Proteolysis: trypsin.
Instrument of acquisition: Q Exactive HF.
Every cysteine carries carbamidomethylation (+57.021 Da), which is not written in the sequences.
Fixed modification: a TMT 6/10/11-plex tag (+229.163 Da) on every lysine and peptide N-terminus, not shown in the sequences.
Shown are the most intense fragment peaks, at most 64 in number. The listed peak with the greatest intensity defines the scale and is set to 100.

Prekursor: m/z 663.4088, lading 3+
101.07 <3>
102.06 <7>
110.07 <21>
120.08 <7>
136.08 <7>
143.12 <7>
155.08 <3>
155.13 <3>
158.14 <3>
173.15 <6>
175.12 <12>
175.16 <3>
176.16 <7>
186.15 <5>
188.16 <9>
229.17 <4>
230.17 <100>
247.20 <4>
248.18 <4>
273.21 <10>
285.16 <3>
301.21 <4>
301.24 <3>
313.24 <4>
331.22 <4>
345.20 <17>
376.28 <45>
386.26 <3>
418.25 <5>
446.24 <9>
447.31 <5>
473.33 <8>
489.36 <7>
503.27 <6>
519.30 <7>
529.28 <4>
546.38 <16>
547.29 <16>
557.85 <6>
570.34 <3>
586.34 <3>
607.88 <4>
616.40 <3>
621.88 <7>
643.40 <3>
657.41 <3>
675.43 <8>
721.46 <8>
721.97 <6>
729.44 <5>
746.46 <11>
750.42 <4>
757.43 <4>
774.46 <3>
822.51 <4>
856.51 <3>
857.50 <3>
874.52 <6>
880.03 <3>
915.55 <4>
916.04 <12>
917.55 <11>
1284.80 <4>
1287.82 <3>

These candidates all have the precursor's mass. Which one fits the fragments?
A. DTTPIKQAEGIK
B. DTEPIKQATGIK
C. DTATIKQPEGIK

A, peptide DTTPIKQAEGIK. Tally of matched b and y ions: 16 for A, 7 for B and 8 for C.

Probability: 0.99
Peak annotations: 101.07 -> Q immonium, 102.06 -> E immonium, 230.17 -> intact tag, 345.20 -> b1, 376.28 -> y1, 418.25 -> a2, 446.24 -> b2, 489.36 -> y2, 519.30 -> a3, 529.28 -> b3-18, 546.38 -> y3, 547.29 -> b3, 557.85 -> b6(2+), 607.88 -> y7-17(2+), 616.40 -> y7(2+), 621.88 -> b7(2+), 657.41 -> y4-18, 675.43 -> y4, 721.46 -> y9(2+), 729.44 -> y5-17, 746.46 -> y5, 750.42 -> b10(2+), 757.43 -> b5, 822.51 -> y11(2+), 856.51 -> y6-18, 857.50 -> y6-17, 874.52 -> y6